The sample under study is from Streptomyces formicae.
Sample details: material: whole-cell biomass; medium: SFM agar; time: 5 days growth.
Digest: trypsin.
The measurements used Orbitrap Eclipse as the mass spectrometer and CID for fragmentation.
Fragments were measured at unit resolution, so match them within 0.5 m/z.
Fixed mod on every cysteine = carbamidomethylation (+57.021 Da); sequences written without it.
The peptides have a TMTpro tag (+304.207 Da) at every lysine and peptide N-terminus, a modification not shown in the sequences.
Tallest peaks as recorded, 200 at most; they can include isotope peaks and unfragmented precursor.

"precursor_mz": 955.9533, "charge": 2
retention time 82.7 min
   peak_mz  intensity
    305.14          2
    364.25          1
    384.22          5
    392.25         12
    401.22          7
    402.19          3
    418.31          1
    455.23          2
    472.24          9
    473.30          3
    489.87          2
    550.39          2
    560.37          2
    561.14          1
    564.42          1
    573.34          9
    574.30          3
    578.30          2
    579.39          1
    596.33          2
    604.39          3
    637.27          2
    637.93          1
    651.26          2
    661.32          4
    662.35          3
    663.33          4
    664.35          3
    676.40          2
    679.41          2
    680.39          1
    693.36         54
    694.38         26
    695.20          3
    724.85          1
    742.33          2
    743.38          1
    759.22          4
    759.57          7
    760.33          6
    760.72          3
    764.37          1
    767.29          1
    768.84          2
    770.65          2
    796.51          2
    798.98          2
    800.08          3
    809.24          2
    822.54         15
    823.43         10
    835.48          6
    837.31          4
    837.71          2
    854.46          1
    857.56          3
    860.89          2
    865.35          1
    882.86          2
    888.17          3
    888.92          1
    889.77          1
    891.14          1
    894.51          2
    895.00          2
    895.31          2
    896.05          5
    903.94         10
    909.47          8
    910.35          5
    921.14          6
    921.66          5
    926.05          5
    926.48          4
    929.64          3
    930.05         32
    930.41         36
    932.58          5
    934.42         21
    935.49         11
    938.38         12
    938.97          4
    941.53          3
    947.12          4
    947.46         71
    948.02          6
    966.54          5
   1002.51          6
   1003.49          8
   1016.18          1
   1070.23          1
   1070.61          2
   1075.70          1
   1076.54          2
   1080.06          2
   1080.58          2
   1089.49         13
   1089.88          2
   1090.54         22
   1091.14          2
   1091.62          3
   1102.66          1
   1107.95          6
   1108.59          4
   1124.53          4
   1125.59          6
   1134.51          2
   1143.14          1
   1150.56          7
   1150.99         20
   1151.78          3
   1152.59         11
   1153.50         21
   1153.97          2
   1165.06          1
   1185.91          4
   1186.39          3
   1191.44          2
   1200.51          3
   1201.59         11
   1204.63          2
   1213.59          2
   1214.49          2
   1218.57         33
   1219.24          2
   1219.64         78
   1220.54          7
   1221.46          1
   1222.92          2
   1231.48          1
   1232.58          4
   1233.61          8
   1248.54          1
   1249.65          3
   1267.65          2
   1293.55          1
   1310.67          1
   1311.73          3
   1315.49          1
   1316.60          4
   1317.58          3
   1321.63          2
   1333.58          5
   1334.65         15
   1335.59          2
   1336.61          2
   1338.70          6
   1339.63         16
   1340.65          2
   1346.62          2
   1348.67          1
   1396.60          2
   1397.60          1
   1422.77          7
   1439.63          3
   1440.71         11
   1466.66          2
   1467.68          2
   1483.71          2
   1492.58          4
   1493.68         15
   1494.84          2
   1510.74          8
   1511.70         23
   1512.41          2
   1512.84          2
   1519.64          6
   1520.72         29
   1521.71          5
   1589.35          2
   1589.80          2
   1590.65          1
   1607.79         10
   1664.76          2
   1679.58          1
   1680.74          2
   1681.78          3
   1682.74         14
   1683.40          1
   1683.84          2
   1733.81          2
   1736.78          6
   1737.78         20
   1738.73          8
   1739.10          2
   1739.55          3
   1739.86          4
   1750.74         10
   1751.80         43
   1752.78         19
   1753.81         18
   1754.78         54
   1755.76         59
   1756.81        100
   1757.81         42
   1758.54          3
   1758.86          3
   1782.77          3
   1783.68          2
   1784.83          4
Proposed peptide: SWDESGWWTAPER
Match confidence: very high, 99%
Mods: only the fixed ones; Chemical formula: C81[13C]7H120N20[15N]2O26; Monoisotopic mass: 1909.8920 Da; Intensity explained: 21%; Bonds covered: 12 of 12; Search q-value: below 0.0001; From protein: Kynureninase (kynU, A0A291QCQ2); Residues: 67-79; Organism: Streptomyces formicae
Peak assignments: 401.22 = y3+, 472.24 = y4+, 573.34 = y5+, 1002.51 = y8+, 1089.49 = y9+, 1218.57 = y10+, 1333.58 = y11+, 1519.64 = y12+, 392.25 = b1+, 578.30 = b2+, 693.36 = b3+, 822.54 = b4+, 909.47 = b5+, 966.54 = b6+, 1152.59 = b7+, 1338.70 = b8+, 1439.63 = b9+, 1510.74 = b10+, 1607.79 = b11+, 1736.78 = b12+, 384.22 = y3-NH3+, 455.23 = y4-NH3+, 1200.51 = y10-H2O+, 1201.59 = y10-NH3+, 1316.60 = y11-NH3+, 560.37 = b2-H2O+, 1134.51 = b7-H2O+, 938.38 = a6+, 402.19 = y3+ iso1, 574.30 = y5+ iso1, 694.38 = b3+ iso1, 823.43 = b4+ iso1, 910.35 = b5+ iso1, 1317.58 = y11-NH3+ iso1